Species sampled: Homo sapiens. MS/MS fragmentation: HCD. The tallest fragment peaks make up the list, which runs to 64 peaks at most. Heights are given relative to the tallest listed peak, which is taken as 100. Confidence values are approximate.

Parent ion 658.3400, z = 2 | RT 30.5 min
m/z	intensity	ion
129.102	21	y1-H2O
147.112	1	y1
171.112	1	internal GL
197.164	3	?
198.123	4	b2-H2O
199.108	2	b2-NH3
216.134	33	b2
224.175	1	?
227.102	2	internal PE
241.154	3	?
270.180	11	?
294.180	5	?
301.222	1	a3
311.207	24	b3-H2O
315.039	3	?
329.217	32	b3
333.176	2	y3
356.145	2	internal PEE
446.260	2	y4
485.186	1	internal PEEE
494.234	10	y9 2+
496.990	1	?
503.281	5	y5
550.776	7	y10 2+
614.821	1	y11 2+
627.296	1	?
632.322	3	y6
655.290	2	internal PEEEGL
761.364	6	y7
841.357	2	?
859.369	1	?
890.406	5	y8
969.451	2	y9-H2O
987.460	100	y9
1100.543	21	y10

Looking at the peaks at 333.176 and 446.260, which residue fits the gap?
The residue mass of leucine or isoleucine (L/I) is 113.084, which matches the gap of 113.084.

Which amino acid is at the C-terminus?
Lysine, symbol K.

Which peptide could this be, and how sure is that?
SKLPEEEGLGEK, high

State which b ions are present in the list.
b2 and b3.

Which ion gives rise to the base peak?
m/z 987.460, ion y9, the last 9 residues (PEEEGLGEK), charge 1+.

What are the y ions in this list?
y1, y3, y4, y5, y6, y7, y8, y9, y10 and y11.